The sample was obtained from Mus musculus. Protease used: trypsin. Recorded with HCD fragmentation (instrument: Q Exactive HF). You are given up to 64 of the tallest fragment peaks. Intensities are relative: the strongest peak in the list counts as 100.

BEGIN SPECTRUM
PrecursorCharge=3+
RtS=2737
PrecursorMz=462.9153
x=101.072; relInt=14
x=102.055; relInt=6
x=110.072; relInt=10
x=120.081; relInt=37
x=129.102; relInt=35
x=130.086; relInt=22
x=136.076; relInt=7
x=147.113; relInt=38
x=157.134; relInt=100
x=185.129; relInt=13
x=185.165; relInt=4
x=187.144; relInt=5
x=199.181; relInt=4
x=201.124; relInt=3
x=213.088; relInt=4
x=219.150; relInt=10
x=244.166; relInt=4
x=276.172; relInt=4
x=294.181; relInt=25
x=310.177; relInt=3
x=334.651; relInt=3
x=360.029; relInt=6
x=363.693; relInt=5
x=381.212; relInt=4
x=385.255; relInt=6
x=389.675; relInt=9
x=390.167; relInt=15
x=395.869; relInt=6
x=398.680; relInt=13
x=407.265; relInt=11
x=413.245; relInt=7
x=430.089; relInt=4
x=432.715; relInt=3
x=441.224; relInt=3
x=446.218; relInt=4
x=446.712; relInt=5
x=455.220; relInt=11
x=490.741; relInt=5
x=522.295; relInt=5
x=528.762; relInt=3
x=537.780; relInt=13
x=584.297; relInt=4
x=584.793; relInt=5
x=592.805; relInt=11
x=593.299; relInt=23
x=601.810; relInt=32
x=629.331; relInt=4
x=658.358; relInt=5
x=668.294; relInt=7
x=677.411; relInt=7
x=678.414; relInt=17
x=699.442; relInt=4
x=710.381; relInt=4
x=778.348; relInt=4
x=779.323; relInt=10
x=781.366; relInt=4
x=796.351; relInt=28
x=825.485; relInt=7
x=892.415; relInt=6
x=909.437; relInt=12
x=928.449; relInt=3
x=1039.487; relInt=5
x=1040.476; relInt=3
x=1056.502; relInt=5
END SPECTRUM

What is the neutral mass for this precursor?
Evaluating 3 × (m/z − 1.00728) gives 1385.724 Da.

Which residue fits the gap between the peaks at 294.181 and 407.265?
The spacing comes out at 113.084. That corresponds to leucine or isoleucine (L/I), residue mass 113.084.

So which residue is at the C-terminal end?
The residue is lysine (K).

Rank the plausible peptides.
AIQCGRHVDIFK
Chance of being right: 99%

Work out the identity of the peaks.
101.072 [immonium Q]; 110.072 [immonium H]; 120.081 [immonium F]; 129.102 [y1-H2O]; 130.086 [y1-NH3]; 147.113 [y1]; 157.134 [a2]; 185.129 [b2]; 276.172 [y2-H2O]; 294.181 [y2]; 407.265 [y3]; 490.741 [b9++]; 522.295 [y4]; 537.780 [y9++]; 592.805 [y10-H2O++]; 593.299 [y10-NH3++]; 601.810 [y10++]; 658.358 [y11++]